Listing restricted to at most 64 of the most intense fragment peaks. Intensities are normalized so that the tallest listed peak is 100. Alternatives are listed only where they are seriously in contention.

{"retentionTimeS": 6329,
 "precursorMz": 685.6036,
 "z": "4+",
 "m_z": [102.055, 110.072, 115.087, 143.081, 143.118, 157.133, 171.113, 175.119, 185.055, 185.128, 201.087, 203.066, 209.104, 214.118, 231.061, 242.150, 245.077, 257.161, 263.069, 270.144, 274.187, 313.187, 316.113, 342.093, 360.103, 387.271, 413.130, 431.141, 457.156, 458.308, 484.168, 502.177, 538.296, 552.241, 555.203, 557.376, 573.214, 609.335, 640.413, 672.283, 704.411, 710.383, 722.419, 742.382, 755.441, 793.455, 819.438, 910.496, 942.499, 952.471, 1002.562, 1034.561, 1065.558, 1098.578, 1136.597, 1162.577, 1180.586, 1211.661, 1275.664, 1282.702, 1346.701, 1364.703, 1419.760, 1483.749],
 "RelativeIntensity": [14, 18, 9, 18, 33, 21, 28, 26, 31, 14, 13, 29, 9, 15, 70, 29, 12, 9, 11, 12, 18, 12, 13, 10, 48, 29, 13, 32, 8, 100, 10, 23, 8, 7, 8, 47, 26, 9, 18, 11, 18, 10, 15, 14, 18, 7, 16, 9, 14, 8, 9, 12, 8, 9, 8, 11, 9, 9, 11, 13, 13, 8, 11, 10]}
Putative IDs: {"DDEAAAVALSSLIHALDDLDM[Oxidation]VAIVR": "99%"}
Mods: oxidation on M21 | Chemical formula: C117H195N31O42S | Calculated mass: 2738.3797 Da | Explained intensity: 88% | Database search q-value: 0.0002 | Protein: X-ray repair cross-complementing protein 5 (XRCC5, P13010) | Protein's organism: Homo sapiens | Observed mass: 2738.385 Da
Matched peaks: immonium E 102.055, immonium H 110.072, internal-AA-CO 115.087, internal-AA 143.081, internal-AV-CO 143.118, internal-AL-CO 157.133, internal-AV 171.113, y1 175.119, internal-AL 185.128, internal-EA 201.087, a2 203.066, internal-HA 209.104, internal-AAA 214.118, b2 231.061, internal-AAV 242.150, internal-DE 245.077, y2-NH3 257.161, internal-DM[Oxidation] 263.069, y2 274.187, internal-AAAV 313.187, internal-DEA 316.113, b3-H2O 342.093, b3 360.103, y3 387.271, b4-H2O 413.130, b4 431.141, y4 458.308, b5-H2O 484.168, b5 502.177, b6-H2O 555.203, y5 557.376, b6 573.214, y6-CH4SO 640.413, b7 672.283, y6 704.411, y13-CH4SO++ 710.383, y13++ 742.382, y7-CH4SO 755.441, y7 819.438, y17-CH4SO++ 910.496, y17++ 942.499, y19-CH4SO++ 1002.562, y19++ 1034.561, y10-CH4SO 1098.578, y10 1162.577, y11-CH4SO 1211.661, y11 1275.664, y12-CH4SO 1282.702, y12 1346.701, y13-CH4SO 1419.760, y13 1483.749

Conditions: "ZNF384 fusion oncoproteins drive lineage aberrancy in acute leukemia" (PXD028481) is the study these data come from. Species sampled: Homo sapiens. Sample details: extract: RIME chromatin immunoprecipitation. Digestion of the proteins employed trypsin. MS/MS on Q Exactive, fragmentation by HCD.